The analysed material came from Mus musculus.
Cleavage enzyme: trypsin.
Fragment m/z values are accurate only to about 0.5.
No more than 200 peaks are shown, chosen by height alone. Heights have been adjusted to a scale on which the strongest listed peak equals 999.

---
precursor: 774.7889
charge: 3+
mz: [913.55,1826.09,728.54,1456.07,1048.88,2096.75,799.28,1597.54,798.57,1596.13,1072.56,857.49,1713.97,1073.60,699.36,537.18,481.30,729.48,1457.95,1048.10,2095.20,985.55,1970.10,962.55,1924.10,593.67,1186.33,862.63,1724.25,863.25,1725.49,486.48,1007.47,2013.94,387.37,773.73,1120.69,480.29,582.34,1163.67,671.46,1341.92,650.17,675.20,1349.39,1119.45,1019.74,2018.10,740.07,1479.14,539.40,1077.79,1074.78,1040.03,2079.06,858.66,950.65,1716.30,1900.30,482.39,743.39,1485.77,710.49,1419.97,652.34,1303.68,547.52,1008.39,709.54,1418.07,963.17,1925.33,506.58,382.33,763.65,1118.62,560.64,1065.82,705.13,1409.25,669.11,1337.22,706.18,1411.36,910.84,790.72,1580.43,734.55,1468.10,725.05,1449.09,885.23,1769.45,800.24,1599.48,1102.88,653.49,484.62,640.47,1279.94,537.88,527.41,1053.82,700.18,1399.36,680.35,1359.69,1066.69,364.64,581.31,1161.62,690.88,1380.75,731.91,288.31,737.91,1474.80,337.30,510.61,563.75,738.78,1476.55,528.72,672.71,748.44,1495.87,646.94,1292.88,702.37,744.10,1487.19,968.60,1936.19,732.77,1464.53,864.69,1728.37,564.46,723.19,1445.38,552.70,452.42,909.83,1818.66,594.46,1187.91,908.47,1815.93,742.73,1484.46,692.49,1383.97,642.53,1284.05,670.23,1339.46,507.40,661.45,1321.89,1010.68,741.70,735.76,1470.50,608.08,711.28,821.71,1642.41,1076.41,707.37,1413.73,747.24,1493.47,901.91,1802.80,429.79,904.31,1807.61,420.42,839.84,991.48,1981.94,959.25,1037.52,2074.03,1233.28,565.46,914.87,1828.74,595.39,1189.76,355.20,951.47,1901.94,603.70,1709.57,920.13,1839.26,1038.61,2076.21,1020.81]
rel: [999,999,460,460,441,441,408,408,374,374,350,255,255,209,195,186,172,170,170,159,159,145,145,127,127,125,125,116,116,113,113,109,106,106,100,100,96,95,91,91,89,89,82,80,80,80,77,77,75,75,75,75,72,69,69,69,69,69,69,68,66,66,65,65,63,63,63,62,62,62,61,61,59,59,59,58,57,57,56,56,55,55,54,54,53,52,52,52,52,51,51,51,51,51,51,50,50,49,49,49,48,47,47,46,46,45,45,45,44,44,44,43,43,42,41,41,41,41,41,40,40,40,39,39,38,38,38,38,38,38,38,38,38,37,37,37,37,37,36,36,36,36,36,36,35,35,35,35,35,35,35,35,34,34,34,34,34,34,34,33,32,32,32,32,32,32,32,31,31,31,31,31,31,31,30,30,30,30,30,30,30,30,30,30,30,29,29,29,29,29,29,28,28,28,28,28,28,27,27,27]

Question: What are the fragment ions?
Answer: 387.37 y3 +VIR, 486.48 y4 +V, 671.46 y6 +GK, 728.54 y7 +G, 857.49 y8 +E, 985.55 y9 +Q, 1072.56 y10 +S, 593.67 y11(2+) +I, 650.17 y12(2+) +I, 798.57 y15(2+) +PTV, 862.63 y16(2+) +K, 913.55 y17(2+) +T, 1924.10 y18 +V, 962.55 y18(2+), 2095.20 y20 +GN, 1048.10 y20(2+), 480.29 b5-18, 481.30 b5-17, 581.31 b6-18, 582.34 b6-17, 908.47 b9-17, 1007.47 b10-17, 482.39 b5-17 isotope, 729.48 y7 isotope, 858.66 y8 isotope, 1008.39 b10-17 isotope, 1073.60 y10 isotope

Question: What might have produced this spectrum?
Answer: QVGNVTKPTVIISQEGGKVVIR [0.99]

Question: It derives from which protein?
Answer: Fatty acid-binding protein, brain (Fabp7, P51880), residues 32 to 53.

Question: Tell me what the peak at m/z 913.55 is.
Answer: It is y17(2+) at m/z 913.55: the last 17 residues (TKPTVIISQEGGKVVIR), charge 2+.

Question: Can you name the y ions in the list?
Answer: y3, y4, y6, y7, y8, y9, y10, y11, y12, y15, y16, y17, y18 and y20.

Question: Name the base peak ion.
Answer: The signal at m/z 913.55 corresponds to y17(2+), namely the last 17 residues (TKPTVIISQEGGKVVIR), charge 2+.